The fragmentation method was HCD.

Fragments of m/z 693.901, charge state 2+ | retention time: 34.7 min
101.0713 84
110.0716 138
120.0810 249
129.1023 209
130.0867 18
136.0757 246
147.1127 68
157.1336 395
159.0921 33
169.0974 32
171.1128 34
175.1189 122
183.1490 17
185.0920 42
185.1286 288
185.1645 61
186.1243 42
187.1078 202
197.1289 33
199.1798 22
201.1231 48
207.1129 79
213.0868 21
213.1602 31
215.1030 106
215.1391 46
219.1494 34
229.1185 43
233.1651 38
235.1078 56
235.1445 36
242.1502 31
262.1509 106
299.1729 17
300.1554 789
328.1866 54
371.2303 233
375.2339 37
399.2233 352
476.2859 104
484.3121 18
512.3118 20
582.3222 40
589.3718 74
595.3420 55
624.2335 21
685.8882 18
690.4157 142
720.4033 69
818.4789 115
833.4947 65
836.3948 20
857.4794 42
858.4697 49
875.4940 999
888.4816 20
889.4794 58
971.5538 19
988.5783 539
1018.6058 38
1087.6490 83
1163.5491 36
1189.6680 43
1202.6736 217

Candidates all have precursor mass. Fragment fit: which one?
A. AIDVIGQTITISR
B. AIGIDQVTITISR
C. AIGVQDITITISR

A - AIDVIGQTITISR.

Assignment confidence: high
Fragment matches:
101.07  Q immonium
157.13  a2
171.11  IG internal
175.12  y1
185.13  b2
185.16  VI-CO internal
187.11  DV-CO internal
197.13  TI-H2O internal
201.12  IS internal
213.16  VI internal
215.10  DV internal
215.14  TI internal
229.12  ID internal
262.15  y2
299.17  IGQ internal
300.16  b3
328.19  IDV internal
371.23  a4
375.23  y3
399.22  b4
476.29  y4
484.31  a5
512.31  b5
589.37  y5
690.42  y6
818.48  y7
857.48  y8-H2O
858.47  y8-NH3
875.49  y8
971.55  y9-NH3
988.58  y9
1087.65  y10
1202.67  y11